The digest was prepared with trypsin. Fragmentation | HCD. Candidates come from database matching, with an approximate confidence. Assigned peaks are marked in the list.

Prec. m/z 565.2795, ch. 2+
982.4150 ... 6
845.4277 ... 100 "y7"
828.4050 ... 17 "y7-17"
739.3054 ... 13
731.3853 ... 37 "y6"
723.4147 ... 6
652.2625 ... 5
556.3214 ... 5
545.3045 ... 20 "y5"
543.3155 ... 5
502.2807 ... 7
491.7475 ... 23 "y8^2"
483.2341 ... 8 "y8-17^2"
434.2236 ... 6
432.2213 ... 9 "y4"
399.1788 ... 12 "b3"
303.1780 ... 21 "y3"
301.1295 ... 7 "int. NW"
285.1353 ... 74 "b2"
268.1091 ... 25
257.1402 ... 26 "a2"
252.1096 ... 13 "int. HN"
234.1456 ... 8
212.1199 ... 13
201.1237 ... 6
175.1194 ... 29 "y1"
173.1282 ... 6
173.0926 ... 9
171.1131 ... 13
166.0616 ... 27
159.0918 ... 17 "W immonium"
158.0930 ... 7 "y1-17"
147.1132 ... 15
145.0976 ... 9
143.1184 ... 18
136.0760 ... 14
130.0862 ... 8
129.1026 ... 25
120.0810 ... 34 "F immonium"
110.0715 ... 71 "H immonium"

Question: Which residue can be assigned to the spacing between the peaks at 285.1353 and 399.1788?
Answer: A difference of 114.0435 is observed; it matches asparagine (N), residue mass 114.0429.

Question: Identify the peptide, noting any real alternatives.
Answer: FHNWLEGAR
Match confidence: confident
Lower-ranked matches: none in contention

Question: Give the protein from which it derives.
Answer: isoleucine--tRNA ligase (A0A3B6KS96), residues 481 to 489 (other genes whose proteins hold it: 8).

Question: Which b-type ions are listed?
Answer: b2 and b3.

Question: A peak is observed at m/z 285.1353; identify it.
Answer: It is b2 at m/z 285.1353: the first 2 residues (FH), charge 1+.